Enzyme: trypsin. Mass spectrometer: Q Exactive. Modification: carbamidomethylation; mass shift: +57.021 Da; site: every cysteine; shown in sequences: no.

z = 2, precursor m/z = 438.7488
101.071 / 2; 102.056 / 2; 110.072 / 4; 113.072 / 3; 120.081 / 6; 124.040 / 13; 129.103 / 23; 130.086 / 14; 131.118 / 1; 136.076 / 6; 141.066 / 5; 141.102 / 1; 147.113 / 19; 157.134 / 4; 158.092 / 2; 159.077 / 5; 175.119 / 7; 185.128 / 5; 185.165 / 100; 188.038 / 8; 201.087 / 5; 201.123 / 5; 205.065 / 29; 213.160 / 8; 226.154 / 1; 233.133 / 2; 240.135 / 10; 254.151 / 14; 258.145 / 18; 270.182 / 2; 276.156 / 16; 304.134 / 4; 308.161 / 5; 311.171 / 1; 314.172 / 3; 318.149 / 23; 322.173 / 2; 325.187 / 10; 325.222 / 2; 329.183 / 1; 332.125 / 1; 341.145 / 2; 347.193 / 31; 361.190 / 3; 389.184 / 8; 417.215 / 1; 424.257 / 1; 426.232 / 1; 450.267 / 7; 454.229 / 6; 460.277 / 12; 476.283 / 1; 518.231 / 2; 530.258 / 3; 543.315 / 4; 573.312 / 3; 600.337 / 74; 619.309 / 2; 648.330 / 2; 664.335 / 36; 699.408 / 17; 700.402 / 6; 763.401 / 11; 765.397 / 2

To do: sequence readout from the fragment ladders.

Charge 2+ and m/z 438.7488 put the neutral mass of the precursor at 875.483 Da.

The y ions, taken from the C-terminus, build up from water plus a proton (19.018):
y1 147.113: +128.095 = K
y2 276.156: +129.043 = E
y3 347.193: +71.037 = A
y4 460.277: +113.084 = L/I
y6 664.335: +204.058 = a gap that could be G + M(+15.99)
y7 763.401: +99.066 = V
From: last y ion; to: whole peptide (MH+); difference: 113.09 = L/I

With a proton (1.007) as the starting point, the b ladder from the N-terminus reads:
b2 213.160: +212.153 = a gap that could be L/I + V
b3 270.182: +57.022 = G
b4 417.215: +147.033 = M(+15.99)

The peptide matched here is LVGM[+15.9949]LAEK; its mass is calculated as 875.479 Da. Caveat: nothing in these steps tells L from I.

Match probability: 99%
Matched peaks: [(102.056, "Imm-E"), (129.103, "y1-H2O"), (130.086, "y1-NH3"), (147.113, "y1"), (157.134, "int. LA-CO"), (185.128, "int. LA"), (185.165, "a2"), (201.087, "int. AE"), (205.065, "int. GM[+15.9949]"), (213.160, "b2"), (258.145, "y2-H2O"), (270.182, "b3"), (276.156, "y2"), (304.134, "int. VGM[+15.9949]"), (314.172, "int. LAE"), (318.149, "int. GM[+15.9949]L"), (329.183, "y3-H2O"), (347.193, "y3"), (389.184, "int. GM[+15.9949]LA"), (417.215, "b4"), (460.277, "y4"), (543.315, "y5-CH4SO"), (600.337, "y6-CH4SO"), (664.335, "y6"), (699.408, "y7-CH4SO"), (763.401, "y7")]